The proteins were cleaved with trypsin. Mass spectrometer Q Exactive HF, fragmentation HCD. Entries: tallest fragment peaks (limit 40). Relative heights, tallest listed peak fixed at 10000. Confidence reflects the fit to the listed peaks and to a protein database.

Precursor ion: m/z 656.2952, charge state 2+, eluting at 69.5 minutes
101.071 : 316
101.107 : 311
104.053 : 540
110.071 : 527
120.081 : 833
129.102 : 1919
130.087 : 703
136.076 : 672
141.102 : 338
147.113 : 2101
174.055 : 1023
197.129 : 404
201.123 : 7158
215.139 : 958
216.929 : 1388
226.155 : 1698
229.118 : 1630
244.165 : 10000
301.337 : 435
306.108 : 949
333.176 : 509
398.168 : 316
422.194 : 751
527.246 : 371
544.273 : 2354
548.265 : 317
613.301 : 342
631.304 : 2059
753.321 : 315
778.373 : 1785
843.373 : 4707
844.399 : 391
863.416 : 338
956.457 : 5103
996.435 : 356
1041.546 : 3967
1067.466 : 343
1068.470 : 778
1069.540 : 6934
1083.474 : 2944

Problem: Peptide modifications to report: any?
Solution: Yes. Modification list: dioxidation on W4.

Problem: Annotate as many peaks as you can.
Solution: {"147.113": "y1+", "333.176": "y3+", "544.273": "y5+", "631.304": "y6+", "778.373": "y7+", "996.435": "y8+", "1083.474": "y9+", "229.118": "b2+", "129.102": "y1-H2O+", "130.087": "y1-NH3+", "527.246": "y5-NH3+", "201.123": "a2+", "398.168": "int PNGE", "101.107": "immonium K", "120.081": "immonium F"}

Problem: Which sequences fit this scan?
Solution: DISW(diox)FSPNGEK (confidence 90%)

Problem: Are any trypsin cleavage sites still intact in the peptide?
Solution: Missed cleavages: none.